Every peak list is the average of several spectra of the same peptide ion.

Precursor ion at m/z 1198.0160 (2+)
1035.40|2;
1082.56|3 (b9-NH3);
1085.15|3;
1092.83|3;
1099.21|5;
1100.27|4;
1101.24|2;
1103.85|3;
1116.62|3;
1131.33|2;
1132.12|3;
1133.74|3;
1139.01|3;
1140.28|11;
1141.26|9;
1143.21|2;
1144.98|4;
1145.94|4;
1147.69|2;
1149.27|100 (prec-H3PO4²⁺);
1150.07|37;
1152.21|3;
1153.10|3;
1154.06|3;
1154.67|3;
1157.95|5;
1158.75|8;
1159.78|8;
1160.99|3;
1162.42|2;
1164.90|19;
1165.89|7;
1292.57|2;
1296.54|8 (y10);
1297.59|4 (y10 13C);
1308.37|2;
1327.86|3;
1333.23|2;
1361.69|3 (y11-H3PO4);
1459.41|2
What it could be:
* INLC[Carbamidomethyl]NSAYYPHC[Carbamidomethyl]TYS[Phospho]NPLK: 55%
* INLC[Carbamidomethyl]NSAYYPHC[Carbamidomethyl]T[Phospho]YSNPLK: 35%
The site of the modification is ambiguous.

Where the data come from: The sample was taken from Plasmodium falciparum. The fragmentation method was CID. Fragment masses are of low resolution, good to about 0.5 m/z.